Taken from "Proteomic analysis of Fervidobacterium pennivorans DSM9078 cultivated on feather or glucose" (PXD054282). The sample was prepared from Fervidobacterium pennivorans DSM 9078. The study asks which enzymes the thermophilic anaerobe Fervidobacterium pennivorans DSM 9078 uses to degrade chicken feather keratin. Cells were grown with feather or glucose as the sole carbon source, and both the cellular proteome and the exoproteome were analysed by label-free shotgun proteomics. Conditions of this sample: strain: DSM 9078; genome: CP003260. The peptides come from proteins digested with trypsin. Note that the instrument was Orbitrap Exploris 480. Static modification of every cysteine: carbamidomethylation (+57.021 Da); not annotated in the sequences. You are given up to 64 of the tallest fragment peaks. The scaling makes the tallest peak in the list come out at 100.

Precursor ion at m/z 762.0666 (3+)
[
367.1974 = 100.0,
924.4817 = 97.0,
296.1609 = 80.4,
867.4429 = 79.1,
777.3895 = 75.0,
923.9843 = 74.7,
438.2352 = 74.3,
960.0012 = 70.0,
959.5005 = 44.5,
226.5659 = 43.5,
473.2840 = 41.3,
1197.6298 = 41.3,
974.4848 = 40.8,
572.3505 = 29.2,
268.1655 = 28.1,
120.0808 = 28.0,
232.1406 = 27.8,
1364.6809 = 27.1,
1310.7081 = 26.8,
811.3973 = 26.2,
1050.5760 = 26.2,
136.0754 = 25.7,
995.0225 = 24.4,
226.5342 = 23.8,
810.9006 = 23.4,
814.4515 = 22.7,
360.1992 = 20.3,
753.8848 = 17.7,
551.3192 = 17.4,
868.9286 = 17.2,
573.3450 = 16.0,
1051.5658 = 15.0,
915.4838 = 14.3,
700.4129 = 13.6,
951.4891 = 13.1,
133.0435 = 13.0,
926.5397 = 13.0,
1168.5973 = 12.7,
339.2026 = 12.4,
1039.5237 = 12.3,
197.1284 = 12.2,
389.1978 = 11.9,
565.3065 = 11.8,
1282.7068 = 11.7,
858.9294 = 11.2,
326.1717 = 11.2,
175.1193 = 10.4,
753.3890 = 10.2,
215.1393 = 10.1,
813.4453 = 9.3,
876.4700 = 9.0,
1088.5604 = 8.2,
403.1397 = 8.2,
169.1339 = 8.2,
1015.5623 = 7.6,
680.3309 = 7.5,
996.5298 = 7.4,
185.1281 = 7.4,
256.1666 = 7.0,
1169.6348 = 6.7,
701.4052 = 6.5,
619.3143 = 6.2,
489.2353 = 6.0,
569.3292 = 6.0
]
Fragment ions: 175.12 y1 | 232.14 y2 | 360.20 y3 | 473.28 y4 | 572.35 y5 | 700.41 y6 | 814.45 y7 | 974.48 y8 | 753.39 y12^2+ | 810.90 y13^2+ | 867.44 y14^2+ | 923.98 y15^2+ | 959.50 y16^2+ | 995.02 y17^2+ | 1051.57 y18^2+ | 296.16 b3 | 367.20 b4 | 438.24 b5 | 551.32 b6 | 1197.63 b11 | 1310.71 b12 | 858.93 y14-NH3^2+ | 268.17 a3 | 339.20 a4 | 1169.63 a11 | 185.13 AI internal | 256.17 AIA internal | 403.14 CNQ internal | 120.08 imm F | 133.04 imm C(cam) | 753.88 y12^2+ iso1 | 811.40 y13^2+ iso1 | 924.48 y15^2+ iso1 | 960.00 y16^2+ iso1
Call: (-17.03)-QAIAALIDRDFICNQVLQGR
Est. probability: 50%
Close rivals: (-17.03)-QALAALIDRDFICNQVLQGR, 50%
The sequence fits with Ile and with Leu.